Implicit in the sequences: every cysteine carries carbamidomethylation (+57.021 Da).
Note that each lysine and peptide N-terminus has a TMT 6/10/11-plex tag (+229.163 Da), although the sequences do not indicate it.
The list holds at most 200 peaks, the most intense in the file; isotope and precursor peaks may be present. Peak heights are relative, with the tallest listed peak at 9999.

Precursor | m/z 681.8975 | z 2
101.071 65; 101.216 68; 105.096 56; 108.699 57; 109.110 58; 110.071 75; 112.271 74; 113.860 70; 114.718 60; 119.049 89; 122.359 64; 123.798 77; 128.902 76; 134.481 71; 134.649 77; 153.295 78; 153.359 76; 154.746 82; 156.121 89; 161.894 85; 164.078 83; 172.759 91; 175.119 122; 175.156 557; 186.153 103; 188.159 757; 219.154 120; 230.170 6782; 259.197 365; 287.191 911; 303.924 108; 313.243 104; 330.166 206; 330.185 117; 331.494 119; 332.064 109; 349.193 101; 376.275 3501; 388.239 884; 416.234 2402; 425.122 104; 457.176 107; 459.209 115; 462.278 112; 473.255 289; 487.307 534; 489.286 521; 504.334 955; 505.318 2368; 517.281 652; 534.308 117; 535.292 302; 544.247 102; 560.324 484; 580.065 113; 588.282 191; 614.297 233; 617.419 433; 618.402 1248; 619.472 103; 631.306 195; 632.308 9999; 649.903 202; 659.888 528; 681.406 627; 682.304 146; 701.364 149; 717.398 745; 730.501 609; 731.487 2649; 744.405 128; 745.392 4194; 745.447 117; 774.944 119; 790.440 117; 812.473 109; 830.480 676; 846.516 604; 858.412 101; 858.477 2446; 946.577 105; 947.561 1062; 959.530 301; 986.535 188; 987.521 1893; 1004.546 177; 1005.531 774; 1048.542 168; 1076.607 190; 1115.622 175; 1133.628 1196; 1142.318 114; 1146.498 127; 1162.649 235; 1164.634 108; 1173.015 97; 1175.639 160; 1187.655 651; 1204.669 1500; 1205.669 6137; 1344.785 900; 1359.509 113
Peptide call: GETDLIQ[Deamidated]K, very high
Intensity explained: 66% | Cleavages seen: 7 of 7 | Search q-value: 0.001 | Protein's organism: Mus musculus | Order not fixed by the main ion series: none
Fragment assignments: 230.170: tag ion, 259.197: a1, 287.191: b1, 330.166: TDL internal, 376.275: y1, 388.239: a2, 416.234: b2, 459.209: ETDL internal, 487.307: y2-H2O, 489.286: a3, 505.318: y2, 517.281: b3, 614.297: b4-H2O, 618.402: y3, 632.308: b4, 717.398: a5, 731.487: y4, 745.392: b5, 830.480: a6, 846.516: y5, 858.477: b6, 947.561: y6, 959.530: a7, 987.521: b7, 1076.607: y7

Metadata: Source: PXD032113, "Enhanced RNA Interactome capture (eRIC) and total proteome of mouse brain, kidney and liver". Species sampled: Mus musculus. Proteolytic enzyme: trypsin. Spectra from Orbitrap Fusion Lumos.